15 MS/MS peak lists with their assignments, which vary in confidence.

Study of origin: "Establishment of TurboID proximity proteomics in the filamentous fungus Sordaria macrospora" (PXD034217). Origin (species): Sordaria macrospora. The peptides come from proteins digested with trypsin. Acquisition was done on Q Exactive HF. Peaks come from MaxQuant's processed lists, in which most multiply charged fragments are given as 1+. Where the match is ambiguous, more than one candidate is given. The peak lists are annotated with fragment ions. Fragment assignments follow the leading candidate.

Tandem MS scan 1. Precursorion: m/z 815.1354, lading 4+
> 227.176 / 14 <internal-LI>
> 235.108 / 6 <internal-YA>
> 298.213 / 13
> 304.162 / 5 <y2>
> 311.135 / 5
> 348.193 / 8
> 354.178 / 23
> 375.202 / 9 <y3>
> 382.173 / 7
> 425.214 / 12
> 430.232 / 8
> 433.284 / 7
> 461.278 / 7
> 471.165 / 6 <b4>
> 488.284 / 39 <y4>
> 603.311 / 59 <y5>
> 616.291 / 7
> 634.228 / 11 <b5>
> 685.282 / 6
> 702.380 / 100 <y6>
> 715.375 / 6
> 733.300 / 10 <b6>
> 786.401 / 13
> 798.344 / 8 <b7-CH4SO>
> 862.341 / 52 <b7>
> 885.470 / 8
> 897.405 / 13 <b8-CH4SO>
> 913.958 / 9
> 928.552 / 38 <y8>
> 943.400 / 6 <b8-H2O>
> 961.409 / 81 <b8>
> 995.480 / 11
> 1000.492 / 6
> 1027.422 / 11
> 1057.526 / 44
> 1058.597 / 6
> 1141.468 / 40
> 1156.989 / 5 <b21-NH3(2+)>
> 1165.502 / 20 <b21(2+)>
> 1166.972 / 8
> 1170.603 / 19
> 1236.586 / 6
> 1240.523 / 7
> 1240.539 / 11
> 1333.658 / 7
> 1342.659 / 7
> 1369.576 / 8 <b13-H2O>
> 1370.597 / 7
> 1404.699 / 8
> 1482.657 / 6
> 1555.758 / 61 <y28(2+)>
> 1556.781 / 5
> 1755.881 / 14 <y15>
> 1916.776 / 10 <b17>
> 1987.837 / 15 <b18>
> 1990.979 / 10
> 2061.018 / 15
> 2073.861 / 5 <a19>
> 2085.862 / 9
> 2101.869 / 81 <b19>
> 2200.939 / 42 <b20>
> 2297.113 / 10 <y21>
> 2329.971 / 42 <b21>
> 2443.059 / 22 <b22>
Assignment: M(+15.99)ADHYVEVPGGTNN(+0.98)HNYANVELIVDIAER (confidence 0.30) / M(+15.99)ADHYVEVPGGTNNHN(+0.98)YANVELIVDIAER (confidence 0.25) / M(+15.99)ADHYVEVPGGTN(+0.98)NHNYANVELIVDIAER (confidence 0.25) / M(+15.99)ADHYVEVPGGTNNHNYAN(+0.98)VELIVDIAER (confidence 0.15)
Same sequence; the site is what is uncertain.

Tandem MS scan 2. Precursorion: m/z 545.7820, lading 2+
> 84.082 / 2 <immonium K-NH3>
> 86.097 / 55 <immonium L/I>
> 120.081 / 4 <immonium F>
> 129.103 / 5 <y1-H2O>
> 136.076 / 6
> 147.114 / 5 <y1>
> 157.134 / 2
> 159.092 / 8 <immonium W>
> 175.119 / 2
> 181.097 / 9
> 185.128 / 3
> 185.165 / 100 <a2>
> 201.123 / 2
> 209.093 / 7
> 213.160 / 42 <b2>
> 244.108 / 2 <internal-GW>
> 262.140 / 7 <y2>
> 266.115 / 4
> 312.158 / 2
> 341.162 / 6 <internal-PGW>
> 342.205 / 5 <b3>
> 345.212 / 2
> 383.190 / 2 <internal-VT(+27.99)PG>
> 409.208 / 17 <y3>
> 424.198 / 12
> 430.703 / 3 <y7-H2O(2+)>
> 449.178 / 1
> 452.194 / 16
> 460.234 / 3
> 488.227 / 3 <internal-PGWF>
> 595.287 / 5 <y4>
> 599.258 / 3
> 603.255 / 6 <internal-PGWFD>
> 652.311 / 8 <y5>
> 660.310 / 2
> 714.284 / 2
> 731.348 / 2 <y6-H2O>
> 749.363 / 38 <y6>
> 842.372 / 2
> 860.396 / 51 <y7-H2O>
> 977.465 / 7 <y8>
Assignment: LVT(+27.99)PGWFDK (confidence 0.90)
Monoisotopic mass: 1089.5495 Da
Error: -0.0 ppm
Cleavages seen: 8 of 8

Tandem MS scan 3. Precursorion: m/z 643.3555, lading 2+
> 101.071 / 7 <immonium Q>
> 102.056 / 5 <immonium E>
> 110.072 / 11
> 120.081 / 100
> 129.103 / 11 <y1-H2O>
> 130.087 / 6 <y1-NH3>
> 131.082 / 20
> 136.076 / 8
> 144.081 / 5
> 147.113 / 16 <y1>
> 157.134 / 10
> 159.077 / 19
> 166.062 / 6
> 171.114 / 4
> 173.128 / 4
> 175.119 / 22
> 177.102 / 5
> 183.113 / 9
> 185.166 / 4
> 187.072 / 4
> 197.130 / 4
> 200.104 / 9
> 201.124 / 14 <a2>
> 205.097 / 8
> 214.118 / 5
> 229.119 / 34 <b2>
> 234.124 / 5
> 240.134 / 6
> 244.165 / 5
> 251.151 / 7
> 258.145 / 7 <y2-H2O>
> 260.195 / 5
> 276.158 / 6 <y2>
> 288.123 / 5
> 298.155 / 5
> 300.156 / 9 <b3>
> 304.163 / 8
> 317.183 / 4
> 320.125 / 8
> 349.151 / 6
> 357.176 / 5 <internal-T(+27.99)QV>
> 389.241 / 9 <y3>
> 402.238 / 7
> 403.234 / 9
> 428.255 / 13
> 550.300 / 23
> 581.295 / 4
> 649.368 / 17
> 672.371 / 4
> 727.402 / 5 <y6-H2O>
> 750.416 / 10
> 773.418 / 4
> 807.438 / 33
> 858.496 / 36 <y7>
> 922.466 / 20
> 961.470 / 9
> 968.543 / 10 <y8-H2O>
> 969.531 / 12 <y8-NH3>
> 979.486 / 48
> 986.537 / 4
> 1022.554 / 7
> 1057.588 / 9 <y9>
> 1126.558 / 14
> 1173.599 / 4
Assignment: LDAQLT(+27.99)QVLEK (confidence 0.85)
Monoisotopic mass: 1284.6925 Da
Error: +3.0 ppm
Cleavages seen: 6 of 10

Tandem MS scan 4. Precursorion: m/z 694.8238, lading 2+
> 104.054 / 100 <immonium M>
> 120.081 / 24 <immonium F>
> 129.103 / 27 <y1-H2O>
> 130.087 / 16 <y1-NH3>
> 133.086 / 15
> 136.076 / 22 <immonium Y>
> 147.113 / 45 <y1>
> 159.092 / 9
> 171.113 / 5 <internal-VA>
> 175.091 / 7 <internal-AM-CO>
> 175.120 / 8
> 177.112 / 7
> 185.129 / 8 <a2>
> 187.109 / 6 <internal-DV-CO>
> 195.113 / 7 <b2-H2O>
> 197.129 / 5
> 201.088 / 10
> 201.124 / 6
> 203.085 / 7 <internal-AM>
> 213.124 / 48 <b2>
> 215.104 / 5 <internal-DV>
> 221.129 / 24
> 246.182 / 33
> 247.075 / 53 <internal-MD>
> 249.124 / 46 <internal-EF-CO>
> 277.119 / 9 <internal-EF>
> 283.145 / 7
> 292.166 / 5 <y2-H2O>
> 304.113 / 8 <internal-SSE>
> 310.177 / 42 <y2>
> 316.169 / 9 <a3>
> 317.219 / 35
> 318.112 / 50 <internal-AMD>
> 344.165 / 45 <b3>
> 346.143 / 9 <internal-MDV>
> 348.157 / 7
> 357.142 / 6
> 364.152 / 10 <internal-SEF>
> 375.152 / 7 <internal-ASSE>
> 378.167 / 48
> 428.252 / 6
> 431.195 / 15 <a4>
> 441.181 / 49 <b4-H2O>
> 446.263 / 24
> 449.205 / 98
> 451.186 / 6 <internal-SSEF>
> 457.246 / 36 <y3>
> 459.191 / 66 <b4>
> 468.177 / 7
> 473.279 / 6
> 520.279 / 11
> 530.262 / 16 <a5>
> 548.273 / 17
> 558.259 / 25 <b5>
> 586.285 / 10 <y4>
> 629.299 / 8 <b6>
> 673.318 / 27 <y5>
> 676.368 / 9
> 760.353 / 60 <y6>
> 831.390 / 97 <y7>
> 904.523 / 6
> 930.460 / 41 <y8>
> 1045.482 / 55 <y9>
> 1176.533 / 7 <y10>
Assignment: (+27.99)-IAMDVASSEFYK (confidence 0.90)
Monoisotopic mass: 1387.6330 Da
Error: +0.1 ppm
Cleavages seen: 10 of 11

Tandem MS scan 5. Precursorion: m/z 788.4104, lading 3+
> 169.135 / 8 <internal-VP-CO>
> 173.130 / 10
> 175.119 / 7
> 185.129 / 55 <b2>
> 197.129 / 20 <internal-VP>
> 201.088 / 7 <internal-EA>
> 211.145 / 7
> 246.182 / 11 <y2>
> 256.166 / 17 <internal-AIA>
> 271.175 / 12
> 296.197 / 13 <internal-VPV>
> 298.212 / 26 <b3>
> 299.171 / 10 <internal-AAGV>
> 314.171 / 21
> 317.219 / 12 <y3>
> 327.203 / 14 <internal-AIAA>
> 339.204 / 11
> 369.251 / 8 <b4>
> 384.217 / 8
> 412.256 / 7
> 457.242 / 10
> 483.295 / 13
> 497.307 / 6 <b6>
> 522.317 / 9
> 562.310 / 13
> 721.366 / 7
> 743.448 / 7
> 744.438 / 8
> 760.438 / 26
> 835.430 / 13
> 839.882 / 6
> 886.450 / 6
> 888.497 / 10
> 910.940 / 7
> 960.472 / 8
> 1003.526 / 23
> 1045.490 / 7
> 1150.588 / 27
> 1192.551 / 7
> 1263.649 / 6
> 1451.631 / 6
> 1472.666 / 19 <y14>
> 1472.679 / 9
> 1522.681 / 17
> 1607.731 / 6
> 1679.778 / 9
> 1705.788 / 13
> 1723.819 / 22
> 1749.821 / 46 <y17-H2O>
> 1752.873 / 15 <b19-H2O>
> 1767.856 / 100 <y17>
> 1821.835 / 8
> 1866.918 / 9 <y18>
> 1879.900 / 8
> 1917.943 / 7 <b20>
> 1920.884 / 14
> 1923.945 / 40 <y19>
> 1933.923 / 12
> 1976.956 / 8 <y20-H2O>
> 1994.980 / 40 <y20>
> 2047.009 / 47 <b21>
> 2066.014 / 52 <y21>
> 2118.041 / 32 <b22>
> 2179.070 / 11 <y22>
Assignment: LAIAAGVPVVPGTEGAVETFEAVK + a calcium ion in place of two protons (+37.947 Da) (site open) (confidence 0.40)

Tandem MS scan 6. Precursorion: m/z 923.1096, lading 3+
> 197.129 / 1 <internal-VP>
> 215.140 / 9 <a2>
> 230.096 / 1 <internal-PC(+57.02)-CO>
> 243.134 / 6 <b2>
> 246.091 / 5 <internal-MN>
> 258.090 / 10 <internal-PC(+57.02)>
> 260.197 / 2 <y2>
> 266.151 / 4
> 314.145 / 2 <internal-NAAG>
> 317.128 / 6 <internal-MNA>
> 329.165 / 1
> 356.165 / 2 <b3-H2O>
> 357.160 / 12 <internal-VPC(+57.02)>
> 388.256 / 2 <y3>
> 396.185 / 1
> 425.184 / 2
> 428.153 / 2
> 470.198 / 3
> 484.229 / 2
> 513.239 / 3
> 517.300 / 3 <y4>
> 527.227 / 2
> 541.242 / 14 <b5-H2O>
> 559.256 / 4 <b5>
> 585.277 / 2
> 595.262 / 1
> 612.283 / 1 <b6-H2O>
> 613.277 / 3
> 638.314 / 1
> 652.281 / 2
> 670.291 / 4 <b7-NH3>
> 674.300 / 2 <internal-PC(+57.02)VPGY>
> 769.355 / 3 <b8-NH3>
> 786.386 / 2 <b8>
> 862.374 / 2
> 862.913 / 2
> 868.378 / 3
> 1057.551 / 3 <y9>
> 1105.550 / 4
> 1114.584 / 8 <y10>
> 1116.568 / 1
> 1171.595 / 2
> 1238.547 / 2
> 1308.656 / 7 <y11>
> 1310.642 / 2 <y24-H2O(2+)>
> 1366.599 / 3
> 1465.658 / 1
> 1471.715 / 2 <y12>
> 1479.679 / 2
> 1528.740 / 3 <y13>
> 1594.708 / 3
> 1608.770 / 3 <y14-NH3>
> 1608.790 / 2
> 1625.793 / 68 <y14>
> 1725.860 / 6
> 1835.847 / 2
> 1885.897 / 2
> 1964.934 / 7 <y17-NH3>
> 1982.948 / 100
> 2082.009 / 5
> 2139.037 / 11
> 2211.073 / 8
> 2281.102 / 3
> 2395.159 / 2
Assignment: EIMNAAGVPC(+57.02)VPGYH(+57.02)GPEQSVEQLK (confidence 0.50) / EIMNAAGVPC(+57.02)VPGYHGPE(+57.02)QSVEQLK (confidence 0.15)
Same sequence; the site is what is uncertain.

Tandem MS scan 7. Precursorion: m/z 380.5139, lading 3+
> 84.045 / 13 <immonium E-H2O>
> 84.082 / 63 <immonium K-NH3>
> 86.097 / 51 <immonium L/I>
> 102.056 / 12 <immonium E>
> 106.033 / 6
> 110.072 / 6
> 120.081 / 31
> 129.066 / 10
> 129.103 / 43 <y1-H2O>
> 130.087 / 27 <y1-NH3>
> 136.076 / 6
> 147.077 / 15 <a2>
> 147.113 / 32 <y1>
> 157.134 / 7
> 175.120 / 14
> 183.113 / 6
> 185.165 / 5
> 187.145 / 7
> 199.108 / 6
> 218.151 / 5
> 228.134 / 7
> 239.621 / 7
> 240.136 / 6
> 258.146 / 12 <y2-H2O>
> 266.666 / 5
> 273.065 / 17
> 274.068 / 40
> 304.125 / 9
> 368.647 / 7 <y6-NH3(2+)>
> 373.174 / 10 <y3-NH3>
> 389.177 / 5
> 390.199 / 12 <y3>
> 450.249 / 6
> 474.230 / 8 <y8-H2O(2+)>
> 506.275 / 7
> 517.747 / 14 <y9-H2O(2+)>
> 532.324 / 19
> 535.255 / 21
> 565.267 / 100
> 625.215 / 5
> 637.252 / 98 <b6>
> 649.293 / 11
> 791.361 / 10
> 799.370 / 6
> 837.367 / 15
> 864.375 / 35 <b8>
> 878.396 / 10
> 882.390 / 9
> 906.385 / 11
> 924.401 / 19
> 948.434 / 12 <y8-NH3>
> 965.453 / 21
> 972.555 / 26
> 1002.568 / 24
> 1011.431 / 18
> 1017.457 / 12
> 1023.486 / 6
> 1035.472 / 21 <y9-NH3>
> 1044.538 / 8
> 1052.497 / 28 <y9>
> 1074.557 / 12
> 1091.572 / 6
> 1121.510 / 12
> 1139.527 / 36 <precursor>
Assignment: SSVIPDLNEK with a calcium ion in place of two protons (+37.947 Da) (unlocalised) (confidence 0.90)

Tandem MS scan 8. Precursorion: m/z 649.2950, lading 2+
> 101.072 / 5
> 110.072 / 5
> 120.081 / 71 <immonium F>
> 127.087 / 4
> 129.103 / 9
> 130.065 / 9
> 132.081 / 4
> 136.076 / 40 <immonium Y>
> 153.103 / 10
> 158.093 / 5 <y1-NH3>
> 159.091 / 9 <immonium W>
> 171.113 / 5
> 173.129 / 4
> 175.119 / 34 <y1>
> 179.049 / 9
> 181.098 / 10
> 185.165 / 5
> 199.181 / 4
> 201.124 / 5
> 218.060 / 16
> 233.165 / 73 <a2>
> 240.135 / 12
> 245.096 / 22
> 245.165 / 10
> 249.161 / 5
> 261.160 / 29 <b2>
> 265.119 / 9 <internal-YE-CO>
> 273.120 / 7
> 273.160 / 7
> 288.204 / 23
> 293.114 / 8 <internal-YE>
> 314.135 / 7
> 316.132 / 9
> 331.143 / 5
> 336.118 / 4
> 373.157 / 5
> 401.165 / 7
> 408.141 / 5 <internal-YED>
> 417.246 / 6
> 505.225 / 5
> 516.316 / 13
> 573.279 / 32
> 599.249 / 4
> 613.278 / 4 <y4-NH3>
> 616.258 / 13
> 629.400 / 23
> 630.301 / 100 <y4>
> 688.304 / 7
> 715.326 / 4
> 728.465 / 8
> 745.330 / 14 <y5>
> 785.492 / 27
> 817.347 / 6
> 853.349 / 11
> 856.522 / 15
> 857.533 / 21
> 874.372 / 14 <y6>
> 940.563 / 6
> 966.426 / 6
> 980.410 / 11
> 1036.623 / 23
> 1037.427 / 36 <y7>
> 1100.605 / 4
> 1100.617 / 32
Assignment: FLYEDPWD(+57.02)R (confidence 0.55) / FLYED(+57.02)PWDR (confidence 0.10)
Same sequence; the site is what is uncertain.

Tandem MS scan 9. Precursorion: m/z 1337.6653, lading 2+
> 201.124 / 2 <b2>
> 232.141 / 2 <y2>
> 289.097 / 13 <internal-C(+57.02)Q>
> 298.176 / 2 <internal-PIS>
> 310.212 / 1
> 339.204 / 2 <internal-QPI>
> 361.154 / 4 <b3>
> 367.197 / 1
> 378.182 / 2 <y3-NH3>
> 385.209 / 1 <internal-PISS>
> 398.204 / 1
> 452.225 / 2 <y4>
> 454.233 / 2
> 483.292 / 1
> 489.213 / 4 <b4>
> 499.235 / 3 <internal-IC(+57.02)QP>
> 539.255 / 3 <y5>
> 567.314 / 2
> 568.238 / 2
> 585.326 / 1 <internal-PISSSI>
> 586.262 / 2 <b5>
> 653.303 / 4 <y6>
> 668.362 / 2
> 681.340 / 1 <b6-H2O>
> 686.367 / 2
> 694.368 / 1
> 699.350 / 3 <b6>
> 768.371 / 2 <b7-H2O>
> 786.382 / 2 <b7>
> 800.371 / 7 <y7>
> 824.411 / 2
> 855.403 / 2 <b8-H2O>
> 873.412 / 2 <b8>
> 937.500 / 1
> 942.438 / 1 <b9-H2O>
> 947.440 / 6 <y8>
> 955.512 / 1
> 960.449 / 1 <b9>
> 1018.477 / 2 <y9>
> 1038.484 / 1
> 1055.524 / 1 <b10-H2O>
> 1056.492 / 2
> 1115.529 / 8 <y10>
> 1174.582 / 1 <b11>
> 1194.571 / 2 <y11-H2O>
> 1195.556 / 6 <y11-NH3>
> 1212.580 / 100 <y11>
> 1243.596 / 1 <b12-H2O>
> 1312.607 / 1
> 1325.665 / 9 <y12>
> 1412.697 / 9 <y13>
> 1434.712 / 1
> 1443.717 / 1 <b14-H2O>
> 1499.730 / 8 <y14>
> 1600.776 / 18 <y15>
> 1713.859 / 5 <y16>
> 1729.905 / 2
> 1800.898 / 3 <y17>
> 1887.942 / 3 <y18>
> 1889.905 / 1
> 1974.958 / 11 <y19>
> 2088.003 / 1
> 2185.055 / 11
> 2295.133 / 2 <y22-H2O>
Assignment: SIC(+57.02)QPISSSITSSLPPAFFNSGYGR with an M+1 precursor (confidence 0.99)
Monoisotopic mass: 2672.2905 Da
Cleavages seen: 21 of 24

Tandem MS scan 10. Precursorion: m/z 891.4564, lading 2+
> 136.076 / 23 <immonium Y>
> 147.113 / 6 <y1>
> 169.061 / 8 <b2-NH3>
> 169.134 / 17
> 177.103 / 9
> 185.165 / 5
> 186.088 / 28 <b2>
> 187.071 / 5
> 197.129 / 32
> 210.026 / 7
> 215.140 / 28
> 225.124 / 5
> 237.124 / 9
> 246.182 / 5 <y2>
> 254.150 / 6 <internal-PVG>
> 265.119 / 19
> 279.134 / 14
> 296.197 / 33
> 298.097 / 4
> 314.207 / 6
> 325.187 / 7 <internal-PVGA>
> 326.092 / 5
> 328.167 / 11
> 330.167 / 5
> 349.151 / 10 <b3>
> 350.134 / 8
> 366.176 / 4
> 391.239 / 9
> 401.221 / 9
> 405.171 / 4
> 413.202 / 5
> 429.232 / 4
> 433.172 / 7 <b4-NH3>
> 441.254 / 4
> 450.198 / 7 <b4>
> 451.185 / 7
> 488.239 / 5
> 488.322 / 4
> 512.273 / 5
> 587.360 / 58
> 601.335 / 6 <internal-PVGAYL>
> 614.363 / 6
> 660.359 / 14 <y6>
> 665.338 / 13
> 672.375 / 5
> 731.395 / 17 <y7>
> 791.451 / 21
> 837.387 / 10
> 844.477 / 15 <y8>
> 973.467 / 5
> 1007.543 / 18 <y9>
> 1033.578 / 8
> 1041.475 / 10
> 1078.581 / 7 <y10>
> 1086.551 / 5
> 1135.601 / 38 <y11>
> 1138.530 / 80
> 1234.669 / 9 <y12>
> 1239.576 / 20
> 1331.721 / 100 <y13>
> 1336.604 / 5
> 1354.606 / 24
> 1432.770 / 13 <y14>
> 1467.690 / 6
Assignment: GQYTPVGAYLAGDEIVK with an M+1 precursor (confidence 0.85) / GQ(+0.98)YTPVGAYLAGDEIVK (confidence 0.05)
Deamidation and a 13C precursor both add about 1 Da.
Monoisotopic mass: 1779.9043 Da
Cleavages seen: 12 of 16

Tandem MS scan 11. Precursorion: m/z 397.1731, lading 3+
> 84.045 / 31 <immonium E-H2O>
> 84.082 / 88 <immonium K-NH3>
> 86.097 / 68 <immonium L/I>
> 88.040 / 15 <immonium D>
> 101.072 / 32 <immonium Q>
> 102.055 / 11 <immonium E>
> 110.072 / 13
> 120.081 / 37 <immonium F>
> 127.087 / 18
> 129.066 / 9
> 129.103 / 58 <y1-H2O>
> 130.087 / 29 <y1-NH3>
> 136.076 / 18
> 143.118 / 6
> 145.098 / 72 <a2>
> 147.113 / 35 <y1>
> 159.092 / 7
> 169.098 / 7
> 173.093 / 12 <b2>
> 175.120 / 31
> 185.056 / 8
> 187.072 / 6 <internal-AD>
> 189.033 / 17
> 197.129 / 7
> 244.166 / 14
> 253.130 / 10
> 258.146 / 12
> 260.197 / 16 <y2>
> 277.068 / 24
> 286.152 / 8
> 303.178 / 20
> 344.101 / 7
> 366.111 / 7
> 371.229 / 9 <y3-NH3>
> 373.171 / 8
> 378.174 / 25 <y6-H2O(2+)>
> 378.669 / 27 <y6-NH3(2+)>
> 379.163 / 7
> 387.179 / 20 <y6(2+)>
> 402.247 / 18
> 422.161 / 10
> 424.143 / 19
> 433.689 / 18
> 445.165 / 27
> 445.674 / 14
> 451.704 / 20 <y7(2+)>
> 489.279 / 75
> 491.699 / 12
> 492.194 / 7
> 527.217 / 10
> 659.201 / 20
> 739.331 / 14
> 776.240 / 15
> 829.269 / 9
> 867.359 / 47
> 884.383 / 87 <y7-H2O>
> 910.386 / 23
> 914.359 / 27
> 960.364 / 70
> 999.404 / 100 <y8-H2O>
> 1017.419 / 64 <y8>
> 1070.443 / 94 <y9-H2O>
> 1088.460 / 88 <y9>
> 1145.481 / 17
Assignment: TADEFEAQLK plus a calcium ion in place of two protons (+37.947 Da), site not determined (confidence 0.90)

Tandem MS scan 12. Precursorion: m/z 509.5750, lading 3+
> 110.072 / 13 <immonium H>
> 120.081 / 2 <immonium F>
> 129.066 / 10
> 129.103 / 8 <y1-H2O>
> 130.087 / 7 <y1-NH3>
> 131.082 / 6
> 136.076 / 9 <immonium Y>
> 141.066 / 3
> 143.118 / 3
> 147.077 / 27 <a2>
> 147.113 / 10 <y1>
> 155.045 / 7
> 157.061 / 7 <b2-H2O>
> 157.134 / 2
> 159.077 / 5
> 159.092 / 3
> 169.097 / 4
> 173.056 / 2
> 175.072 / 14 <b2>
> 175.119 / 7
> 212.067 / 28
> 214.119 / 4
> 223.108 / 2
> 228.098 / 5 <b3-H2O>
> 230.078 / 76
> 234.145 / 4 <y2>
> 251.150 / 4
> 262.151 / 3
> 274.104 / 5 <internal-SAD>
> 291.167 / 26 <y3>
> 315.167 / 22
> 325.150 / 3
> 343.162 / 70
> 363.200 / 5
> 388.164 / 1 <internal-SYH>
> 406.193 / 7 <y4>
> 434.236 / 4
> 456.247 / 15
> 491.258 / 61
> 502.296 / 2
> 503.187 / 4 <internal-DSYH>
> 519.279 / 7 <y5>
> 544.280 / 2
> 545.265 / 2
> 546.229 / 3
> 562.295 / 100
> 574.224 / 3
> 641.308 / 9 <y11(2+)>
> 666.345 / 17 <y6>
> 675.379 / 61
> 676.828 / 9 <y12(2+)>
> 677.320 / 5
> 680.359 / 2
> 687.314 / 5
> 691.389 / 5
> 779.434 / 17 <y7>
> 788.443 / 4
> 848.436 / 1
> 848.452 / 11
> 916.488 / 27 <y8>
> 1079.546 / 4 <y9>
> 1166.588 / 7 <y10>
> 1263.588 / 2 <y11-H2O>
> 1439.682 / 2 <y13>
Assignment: SSADSYHLFIN(+0.98)GSK (confidence 0.99)
Monoisotopic mass: 1525.7049 Da
Error: -1.1 ppm
Cleavages seen: 13 of 13

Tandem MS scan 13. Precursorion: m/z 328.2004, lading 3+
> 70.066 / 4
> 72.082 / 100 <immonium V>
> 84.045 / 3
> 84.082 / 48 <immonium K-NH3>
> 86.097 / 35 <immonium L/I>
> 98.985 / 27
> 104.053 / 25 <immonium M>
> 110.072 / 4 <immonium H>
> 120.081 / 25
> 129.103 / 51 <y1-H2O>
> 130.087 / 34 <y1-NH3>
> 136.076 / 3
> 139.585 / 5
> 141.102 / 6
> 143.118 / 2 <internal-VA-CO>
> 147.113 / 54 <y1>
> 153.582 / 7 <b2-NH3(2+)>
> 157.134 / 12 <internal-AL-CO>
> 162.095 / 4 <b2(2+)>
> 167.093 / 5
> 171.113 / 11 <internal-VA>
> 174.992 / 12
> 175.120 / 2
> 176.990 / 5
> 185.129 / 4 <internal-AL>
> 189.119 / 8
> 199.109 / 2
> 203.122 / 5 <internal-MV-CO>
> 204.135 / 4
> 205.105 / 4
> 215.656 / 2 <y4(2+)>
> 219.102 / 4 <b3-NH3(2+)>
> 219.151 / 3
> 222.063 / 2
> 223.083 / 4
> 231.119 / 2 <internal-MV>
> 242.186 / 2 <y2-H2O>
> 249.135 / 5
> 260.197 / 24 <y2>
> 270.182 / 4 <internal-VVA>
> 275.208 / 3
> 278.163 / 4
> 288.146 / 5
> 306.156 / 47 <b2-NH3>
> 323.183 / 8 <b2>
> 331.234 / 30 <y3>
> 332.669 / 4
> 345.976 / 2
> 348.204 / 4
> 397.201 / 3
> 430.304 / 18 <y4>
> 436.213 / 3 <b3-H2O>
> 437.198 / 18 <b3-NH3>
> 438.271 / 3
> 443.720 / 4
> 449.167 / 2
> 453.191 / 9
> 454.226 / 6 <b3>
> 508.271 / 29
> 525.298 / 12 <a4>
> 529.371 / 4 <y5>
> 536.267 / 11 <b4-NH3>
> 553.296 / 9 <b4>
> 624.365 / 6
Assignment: KH(+57.02)MVVALK (confidence 0.55) / K(+57.02)HMVVALK (confidence 0.10) / (+57.02)-KHMVVALK (confidence 0.10)
Same sequence; the site is what is uncertain.

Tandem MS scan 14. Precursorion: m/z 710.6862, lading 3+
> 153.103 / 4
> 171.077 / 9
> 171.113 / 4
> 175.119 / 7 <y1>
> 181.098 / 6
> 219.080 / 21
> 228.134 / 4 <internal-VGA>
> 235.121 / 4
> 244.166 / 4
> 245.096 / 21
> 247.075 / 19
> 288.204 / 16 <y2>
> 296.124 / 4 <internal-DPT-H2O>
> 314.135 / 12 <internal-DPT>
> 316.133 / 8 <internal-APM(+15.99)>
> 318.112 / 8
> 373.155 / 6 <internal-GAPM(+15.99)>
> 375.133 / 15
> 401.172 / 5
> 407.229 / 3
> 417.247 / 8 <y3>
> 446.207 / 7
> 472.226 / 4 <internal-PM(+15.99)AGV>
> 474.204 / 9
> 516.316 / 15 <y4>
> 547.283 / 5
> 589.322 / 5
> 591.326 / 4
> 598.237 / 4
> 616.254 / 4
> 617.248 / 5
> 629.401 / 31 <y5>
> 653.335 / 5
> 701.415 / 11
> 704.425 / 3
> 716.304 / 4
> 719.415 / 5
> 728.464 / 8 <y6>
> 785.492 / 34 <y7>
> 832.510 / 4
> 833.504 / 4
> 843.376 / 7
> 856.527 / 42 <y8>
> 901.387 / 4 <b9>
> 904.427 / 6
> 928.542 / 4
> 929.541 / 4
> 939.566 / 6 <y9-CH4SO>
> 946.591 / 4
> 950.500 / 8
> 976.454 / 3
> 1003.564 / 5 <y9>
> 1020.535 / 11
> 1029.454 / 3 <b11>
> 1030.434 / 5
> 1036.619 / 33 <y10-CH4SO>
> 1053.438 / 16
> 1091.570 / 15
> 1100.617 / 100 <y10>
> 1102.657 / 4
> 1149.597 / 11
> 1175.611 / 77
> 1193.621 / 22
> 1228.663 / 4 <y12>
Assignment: ADPTDSSQVGAPM(+15.99)AGVLVELR with an M+1 precursor (confidence 0.55) / ADPTDSSQ(+0.98)VGAPM(+15.99)AGVLVELR (confidence 0.25)
Deamidation and a 13C precursor both add about 1 Da.

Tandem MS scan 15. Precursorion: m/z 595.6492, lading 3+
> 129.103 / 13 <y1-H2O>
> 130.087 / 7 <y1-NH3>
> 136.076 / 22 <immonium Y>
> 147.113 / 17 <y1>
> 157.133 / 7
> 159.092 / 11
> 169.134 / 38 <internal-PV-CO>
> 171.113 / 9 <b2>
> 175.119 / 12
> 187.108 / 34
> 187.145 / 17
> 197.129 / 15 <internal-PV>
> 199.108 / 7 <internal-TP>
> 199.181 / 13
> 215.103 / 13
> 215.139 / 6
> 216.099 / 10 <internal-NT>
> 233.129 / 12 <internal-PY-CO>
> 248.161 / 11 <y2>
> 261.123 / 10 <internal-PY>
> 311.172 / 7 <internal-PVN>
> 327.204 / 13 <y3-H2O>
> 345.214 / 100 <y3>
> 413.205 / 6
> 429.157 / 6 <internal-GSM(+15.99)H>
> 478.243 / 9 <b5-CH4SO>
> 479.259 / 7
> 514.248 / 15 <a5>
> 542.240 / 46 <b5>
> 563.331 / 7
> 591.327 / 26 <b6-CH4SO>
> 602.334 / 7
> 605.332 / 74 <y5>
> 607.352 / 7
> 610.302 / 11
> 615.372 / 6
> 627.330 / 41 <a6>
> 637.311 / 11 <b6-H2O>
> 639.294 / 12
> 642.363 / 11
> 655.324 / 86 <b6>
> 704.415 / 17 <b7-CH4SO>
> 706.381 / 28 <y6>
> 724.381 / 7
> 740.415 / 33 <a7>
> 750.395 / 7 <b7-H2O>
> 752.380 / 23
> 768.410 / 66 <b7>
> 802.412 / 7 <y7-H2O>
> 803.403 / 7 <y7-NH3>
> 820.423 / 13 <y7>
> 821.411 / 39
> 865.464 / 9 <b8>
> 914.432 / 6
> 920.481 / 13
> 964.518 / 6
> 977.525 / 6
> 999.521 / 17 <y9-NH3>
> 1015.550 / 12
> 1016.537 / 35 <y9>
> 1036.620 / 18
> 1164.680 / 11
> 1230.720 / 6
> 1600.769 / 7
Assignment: IGSM(+15.99)HLLPVNTPYPTK with an M+1 precursor (confidence 0.80) / IGSM(+15.99)HLLPVN(+0.98)TPYPTK (confidence 0.05)
Deamidation and a 13C precursor both add about 1 Da.